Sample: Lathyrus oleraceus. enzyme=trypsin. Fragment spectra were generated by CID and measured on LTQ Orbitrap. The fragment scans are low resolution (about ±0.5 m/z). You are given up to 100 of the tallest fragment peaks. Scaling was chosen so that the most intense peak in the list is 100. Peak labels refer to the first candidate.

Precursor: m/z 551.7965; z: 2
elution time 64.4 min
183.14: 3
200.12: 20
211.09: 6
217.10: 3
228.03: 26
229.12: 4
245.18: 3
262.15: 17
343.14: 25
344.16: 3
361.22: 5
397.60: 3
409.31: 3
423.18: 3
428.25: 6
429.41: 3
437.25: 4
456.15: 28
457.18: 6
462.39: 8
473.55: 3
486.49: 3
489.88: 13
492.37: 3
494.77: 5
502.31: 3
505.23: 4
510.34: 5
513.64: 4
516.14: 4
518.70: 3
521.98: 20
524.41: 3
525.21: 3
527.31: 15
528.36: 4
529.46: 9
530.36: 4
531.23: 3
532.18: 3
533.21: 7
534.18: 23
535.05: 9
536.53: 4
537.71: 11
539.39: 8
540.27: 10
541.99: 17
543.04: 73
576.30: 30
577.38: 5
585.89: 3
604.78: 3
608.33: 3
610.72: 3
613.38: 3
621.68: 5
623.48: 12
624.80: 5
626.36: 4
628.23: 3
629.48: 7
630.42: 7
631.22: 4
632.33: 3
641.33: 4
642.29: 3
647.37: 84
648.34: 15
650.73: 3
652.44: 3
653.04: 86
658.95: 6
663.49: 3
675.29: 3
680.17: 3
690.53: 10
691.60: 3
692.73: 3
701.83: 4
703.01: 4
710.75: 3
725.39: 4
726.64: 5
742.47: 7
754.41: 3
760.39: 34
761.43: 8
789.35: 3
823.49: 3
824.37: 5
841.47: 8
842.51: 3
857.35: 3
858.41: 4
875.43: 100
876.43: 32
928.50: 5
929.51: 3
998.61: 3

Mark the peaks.
- y2, 262.15
- y3, 361.22
- y4, 462.39
- y5, 576.30
- y6, 647.37
- y7, 760.39
- y8, 875.43
- b2, 228.03
- b3, 343.14
- b4, 456.15
- b5, 527.31
- b6, 641.33
- b8, 841.47
- b9, 928.50
- y8-NH3, 858.41
- b2-NH3, 211.09
- b7-NH3, 725.39
- b8-H2O, 823.49
- b8-NH3, 824.37
- a2, 200.12
- a4, 428.25
- prec-H2O 2+, 543.04
- b4 iso1, 457.18
- b5 iso1, 528.36
- y5 iso1, 577.38
- y6 iso1, 648.34
- y7 iso1, 761.43
- b8 iso1, 842.51
- y8 iso1, 876.43
- b9 iso1, 929.51

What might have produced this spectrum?
1) NLDIANTVSR (confidence 99%)

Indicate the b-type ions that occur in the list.
b2, b3, b4, b5, b6, b8 and b9.